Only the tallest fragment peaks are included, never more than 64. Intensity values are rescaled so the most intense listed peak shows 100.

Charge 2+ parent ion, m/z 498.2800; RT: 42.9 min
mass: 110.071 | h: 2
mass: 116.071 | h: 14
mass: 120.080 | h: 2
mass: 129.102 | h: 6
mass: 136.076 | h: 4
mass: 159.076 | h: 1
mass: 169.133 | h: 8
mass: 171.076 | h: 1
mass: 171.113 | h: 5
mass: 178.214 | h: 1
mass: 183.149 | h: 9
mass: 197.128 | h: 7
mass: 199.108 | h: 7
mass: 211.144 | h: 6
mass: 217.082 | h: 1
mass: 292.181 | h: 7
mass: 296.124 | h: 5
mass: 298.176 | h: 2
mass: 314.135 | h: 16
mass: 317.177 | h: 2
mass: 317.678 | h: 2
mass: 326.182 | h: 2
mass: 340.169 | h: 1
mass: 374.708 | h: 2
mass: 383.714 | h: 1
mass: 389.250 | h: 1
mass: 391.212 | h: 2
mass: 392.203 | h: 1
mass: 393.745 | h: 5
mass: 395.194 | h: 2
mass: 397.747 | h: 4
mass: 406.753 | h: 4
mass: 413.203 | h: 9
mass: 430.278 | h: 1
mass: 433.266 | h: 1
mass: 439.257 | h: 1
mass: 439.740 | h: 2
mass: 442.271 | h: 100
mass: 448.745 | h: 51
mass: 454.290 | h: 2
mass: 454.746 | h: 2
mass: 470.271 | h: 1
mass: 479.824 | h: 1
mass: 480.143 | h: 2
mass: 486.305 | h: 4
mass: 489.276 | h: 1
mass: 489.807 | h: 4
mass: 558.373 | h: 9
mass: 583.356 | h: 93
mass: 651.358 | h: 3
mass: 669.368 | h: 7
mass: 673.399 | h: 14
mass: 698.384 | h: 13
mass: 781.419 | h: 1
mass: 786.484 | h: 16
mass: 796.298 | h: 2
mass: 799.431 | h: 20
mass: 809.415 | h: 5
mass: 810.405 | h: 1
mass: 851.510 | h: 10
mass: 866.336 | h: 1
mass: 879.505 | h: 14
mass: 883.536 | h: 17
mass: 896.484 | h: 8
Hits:
1) VPTDPPRTI: secure
Mods: none | Error: +0.7 ppm | Share of listed intensity explained: 48% | Backbone bonds with an ion: 6 of 8 | Source protein: F-box/WD repeat-containing protein 9 (FBXW9, Q5XUX1) | Position in protein: 415-423 | Taxon: Homo sapiens | Measured neutral mass: 994.545 Da
Explained peaks:
389.250	y3
486.305	y4
583.356	y5
292.181	y5++
698.384	y6
799.431	y7
896.484	y8
448.745	y8++
197.128	b2
298.176	b3
413.203	b4
781.419	y7-H2O
391.212	y7-H2O++
439.740	y8-H2O++
395.194	b4-H2O
169.133	a2
489.276	p-H2O++
171.113	internal-PT-CO
199.108	internal-PT
217.082	internal-TD
296.124	internal-PTD-H2O
314.135	internal-PTD

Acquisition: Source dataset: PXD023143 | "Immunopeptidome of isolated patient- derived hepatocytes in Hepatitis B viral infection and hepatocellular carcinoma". Taxon: Homo sapiens. The peptides went into the measurement without being digested by a protease. Measured on Orbitrap Fusion Lumos (HCD).